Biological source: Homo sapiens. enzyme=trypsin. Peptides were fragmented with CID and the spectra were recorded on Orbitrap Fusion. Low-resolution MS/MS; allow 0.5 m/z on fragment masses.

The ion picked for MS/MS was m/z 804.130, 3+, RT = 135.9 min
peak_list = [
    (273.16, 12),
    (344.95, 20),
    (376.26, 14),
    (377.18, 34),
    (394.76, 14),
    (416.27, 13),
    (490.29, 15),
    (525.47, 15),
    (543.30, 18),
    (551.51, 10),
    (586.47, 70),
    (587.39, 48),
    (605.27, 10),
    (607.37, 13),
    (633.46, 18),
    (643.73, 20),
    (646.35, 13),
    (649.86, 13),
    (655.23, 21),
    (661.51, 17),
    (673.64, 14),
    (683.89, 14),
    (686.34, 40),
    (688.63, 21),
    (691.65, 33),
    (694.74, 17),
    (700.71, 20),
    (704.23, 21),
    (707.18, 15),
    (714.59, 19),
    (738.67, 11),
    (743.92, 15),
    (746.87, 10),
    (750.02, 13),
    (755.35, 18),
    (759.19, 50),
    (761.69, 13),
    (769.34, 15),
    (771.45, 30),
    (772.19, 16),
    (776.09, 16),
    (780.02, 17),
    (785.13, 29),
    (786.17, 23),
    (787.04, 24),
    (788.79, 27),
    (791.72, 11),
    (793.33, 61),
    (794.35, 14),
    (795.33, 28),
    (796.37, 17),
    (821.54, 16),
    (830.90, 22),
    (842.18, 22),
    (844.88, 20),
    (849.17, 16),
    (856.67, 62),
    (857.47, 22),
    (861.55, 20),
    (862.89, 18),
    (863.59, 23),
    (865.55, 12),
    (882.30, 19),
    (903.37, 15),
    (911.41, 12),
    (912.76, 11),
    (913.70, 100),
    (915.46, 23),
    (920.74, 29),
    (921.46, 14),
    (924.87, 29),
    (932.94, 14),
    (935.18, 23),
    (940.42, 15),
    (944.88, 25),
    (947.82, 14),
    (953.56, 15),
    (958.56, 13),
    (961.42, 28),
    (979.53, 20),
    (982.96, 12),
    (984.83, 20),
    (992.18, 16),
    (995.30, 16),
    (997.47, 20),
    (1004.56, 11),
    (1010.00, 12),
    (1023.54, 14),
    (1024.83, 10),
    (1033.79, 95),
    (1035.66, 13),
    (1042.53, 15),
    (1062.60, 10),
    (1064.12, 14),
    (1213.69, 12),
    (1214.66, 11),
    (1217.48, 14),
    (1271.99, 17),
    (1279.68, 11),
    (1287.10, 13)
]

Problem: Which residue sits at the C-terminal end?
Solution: Residue: lysine (K).

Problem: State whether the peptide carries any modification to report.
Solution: Yes; a TMT 6/10/11-plex tag on the N-terminus and a TMT 6/10/11-plex tag on K18.

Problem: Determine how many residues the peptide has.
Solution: Length: 18 residues.

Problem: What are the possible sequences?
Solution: [TMT6plex]-DPEDRIPSPLGYAAIPIK[TMT6plex]
Confidence in the match: 98%

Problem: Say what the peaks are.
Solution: y1+ at 376.26 | y3+ at 586.47 | y7+ at 1004.56 | y13++ at 785.13 | y15++ at 920.74 | y17++ at 1033.79 | b4+ at 686.34 | b11++ at 704.23 | b14++ at 856.67 | a3+ at 543.30

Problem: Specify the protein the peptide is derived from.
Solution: Ribosomal RNA-processing protein 7 homolog A (RRP7A, Q9Y3A4), residues 12 to 29.

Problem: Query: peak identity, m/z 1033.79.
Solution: The ion at m/z 1033.79 is y17++, corresponding to the last 17 residues (PEDRIPSPLGYAAIPIK), charge 2+.

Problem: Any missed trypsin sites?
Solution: 1 altogether: after R5.

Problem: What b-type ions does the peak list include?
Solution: b4, b11 and b14.